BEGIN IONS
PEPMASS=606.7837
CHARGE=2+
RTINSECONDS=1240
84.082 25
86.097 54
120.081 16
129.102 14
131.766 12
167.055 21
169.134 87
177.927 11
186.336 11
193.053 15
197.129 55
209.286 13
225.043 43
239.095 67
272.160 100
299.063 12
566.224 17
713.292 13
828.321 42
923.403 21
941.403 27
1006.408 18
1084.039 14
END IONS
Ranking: {"[Formyl]-M[Oxidation]KFDFDLPVG": "weak"}
Observed mass: 1211.553 Da
Identified fragments: 272.160 -> y3 | 169.134 -> int(PV-CO) | 197.129 -> int(PV) | 86.097 -> imm L/I | 828.321 -> b6 | 941.403 -> b7 | 84.082 -> imm K-NH3 | 923.403 -> b7-H2O | 566.224 -> b4 | 120.081 -> imm F | 713.292 -> b5

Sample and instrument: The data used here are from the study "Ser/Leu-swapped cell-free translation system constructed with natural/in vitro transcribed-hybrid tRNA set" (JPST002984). Sample conditions: organism: none (cell-free translation system, Escherichia coli components); material: cell-free translation products (peptides). Protease for the digest: trypsin. Instrument used: Q Exactive. Fragmentation used: HCD.